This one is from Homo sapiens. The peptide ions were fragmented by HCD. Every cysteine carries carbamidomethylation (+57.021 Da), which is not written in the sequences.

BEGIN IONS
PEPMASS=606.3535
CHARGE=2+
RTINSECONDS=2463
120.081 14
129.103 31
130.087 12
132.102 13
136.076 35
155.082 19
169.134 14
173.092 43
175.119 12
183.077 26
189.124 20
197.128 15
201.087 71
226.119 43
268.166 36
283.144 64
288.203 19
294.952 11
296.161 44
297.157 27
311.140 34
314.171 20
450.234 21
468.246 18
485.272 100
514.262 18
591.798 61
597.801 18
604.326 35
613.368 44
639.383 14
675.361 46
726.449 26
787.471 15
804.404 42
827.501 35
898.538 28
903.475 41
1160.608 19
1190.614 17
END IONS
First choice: EALATLKPQAGL
Posterior probability: 99%
Molecular formula: C54H94N14O17
Calculated mass: 1210.6921 Da
Intensity explained: 46%
Protein: Pre-mRNA-processing factor 19 (PRPF19, Q9UMS4)
Position in protein: 129-140
Organism: Homo sapiens
Measured neutral mass: 1210.692 Da
Fragment ions:
| m/z | ion |
|---|---|
| 132.102 | y1 |
| 189.124 | y2 |
| 485.272 | y5 |
| 613.368 | y6 |
| 726.449 | y7 |
| 827.501 | y8 |
| 898.538 | y9 |
| 201.087 | b2 |
| 314.171 | b3 |
| 183.077 | b2-H2O |
| 296.161 | b3-H2O |
| 468.246 | b5-H2O |
| 173.092 | a2 |
| 226.119 | int(PQ) |
| 297.157 | int(PQA) |